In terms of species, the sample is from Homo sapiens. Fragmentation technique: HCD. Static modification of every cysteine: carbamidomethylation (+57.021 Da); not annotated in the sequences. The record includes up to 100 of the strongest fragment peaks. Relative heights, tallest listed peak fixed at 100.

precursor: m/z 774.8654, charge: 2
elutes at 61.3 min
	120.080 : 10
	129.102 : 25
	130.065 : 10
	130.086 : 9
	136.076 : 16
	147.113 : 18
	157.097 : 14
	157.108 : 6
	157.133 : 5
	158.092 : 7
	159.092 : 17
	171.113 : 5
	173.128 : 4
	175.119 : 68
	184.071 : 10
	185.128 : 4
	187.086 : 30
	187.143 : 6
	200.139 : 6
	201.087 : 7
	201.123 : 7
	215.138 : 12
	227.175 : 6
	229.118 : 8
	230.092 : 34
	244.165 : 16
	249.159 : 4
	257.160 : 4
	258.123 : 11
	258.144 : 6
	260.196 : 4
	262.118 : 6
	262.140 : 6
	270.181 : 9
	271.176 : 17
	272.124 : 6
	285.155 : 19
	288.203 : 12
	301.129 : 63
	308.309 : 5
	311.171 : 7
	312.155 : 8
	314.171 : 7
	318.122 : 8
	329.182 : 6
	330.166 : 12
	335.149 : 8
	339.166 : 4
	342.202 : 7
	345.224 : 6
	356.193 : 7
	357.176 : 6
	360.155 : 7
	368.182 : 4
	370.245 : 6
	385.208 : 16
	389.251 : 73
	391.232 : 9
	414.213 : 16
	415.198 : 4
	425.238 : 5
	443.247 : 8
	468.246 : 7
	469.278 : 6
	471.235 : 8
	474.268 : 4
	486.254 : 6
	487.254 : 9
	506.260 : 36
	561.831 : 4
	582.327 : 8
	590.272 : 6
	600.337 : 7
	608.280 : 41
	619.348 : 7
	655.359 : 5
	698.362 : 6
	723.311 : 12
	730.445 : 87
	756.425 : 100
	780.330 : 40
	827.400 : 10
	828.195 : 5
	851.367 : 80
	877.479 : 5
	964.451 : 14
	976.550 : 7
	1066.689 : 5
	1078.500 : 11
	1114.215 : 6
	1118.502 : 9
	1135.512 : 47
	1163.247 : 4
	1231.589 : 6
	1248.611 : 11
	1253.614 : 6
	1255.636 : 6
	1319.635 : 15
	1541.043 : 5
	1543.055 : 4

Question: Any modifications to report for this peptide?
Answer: Yes. Modification entry: carbamylation on the N-terminus.

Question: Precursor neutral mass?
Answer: Taking the proton mass 1.00728 off the m/z and then multiplying by 2 gives 1547.716 Da.

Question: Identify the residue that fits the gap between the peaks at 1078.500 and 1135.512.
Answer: Gap 57.012: glycine (G), residue mass 57.021.

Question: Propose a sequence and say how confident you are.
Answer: [Carbamyl]-WALGNIAGDSSVCR (prob. 99%)

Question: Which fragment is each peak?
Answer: 157.108: y_1-18, 158.092: y_1-17, 159.092: immonium W, 175.119: y_1, 230.092: b_1, 285.155: internal-LGN, 301.129: b_2, 318.122: y_2-17, 335.149: y_2, 356.193: internal-ALGN, 357.176: internal-IAGD, 414.213: b_3, 471.235: b_4, 590.272: y_5-18, 608.280: y_5, 698.362: b_6, 723.311: y_6, 780.330: y_7, 851.367: y_8, 964.451: y_9, 1078.500: y_10, 1135.512: y_11, 1319.635: y_13